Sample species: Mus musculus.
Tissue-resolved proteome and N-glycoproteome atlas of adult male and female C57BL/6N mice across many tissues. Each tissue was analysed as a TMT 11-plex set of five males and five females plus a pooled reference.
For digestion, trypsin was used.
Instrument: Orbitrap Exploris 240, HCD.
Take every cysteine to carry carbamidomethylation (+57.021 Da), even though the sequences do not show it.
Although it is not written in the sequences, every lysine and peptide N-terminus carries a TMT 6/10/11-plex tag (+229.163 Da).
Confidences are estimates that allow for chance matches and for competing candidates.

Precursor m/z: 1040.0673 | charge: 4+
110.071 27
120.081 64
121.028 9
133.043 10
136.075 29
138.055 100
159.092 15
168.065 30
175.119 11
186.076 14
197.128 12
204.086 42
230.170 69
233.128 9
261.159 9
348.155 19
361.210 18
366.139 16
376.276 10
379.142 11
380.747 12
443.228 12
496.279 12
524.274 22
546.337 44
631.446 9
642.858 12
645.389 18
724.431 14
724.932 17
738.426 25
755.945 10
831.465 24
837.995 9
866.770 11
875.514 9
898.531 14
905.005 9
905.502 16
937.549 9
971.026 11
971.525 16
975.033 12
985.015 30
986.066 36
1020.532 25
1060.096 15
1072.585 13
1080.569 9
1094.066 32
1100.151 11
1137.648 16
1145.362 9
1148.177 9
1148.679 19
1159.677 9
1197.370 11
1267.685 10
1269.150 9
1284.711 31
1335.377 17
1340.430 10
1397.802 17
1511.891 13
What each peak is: y1+ = 376.28, y3+ = 631.45, y4++ = 380.75, y5+ = 875.51, y7+ = 1137.65, y8+ = 1284.71, y8++ = 642.86, y9+ = 1397.80, y10++ = 755.95, y14++ = 986.07, b1+ = 361.21, b2+ = 524.27, b5++ = 546.34, b7++ = 645.39, b8++ = 738.43, b9++ = 831.47, b10++ = 905.01, b11++ = 985.02, b12++ = 1020.53, b13++ = 1094.07, y8-NH3+ = 1267.69, a2+ = 496.28, internal-IF = 261.16, internal-PYS = 348.16, internal-FCA = 379.14, immonium F = 120.08, immonium C(cam) = 133.04, immonium Y = 136.08, immonium W = 159.09, tag ion = 230.17, b10++ isotope = 905.50
Best match: MYPLKPTWWFCAFPYSLLIFVYDEVRK
Probability correct: 99%
Elemental formula: C196[13C]12H301N38[15N]3O44S2
Monoisotopic mass: 4156.2331 Da
Precursor mass error: +1.7 ppm
Bond coverage: 18 of 26
From protein: Sodium/potassium-transporting ATPase subunit alpha-1 (Atp1a1, Q8VDN2)
Protein positions: 980-1006
Order not fixed by the main ion series: P3-K5, P6-T7, P14-L17, V21-Y22, V25-R26